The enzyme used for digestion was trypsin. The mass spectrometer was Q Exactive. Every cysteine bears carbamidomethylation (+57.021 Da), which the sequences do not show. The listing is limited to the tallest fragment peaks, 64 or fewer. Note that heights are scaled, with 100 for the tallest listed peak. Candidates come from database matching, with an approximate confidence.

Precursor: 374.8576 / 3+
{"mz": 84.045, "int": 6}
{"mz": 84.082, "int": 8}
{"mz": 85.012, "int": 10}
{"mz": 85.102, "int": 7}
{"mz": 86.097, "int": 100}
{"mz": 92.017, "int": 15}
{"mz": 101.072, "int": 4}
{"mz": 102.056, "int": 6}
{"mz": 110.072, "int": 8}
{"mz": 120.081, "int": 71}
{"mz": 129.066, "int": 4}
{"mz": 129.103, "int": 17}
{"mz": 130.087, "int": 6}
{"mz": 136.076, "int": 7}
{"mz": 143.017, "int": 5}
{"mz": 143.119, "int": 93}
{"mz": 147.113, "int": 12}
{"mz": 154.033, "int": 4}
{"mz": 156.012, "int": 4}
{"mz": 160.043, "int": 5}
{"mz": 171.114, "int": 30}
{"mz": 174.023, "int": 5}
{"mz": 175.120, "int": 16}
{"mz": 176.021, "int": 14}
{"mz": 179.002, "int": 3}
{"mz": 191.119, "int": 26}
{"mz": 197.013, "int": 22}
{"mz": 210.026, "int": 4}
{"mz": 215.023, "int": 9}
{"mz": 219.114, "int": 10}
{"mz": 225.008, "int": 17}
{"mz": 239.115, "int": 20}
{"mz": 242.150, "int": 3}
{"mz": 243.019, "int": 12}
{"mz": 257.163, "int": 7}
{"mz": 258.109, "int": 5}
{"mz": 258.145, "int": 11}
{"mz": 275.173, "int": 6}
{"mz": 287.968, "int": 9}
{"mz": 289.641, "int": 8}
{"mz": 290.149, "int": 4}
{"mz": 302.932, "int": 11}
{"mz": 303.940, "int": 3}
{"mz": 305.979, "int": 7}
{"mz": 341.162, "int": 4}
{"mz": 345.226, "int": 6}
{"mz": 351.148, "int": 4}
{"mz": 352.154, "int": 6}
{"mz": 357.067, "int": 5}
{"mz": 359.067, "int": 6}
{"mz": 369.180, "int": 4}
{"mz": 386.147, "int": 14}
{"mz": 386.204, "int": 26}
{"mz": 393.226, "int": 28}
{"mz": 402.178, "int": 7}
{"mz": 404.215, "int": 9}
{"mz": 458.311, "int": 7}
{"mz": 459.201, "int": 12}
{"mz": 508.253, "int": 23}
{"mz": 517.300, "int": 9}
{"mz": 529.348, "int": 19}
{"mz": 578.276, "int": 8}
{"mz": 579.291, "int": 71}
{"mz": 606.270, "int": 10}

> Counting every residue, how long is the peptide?
A total of 9 residues.

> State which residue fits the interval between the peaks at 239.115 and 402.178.
The observed gap, 163.063, agrees with the residue mass of tyrosine (Y), 163.063.

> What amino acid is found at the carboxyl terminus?
Lysine (K)

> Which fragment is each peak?
y1+	147.113
y2+	275.173
y3+	404.215
y4+	517.300
b2+	239.115
b3+	402.178
b4+	459.201
b5+	606.270
y1-H2O+	129.103
y1-NH3+	130.087
y2-H2O+	257.163
y2-NH3+	258.145
y3-H2O+	386.204
a5+	578.276
precursor-NH3+++	369.180
immonium E-H2O	84.045
immonium K-NH3	84.082
immonium L/I	86.097
immonium Q	101.072
immonium E	102.056
immonium H	110.072
immonium F	120.081
immonium Y	136.076

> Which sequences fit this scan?
1. THYGFLEQK - 0.99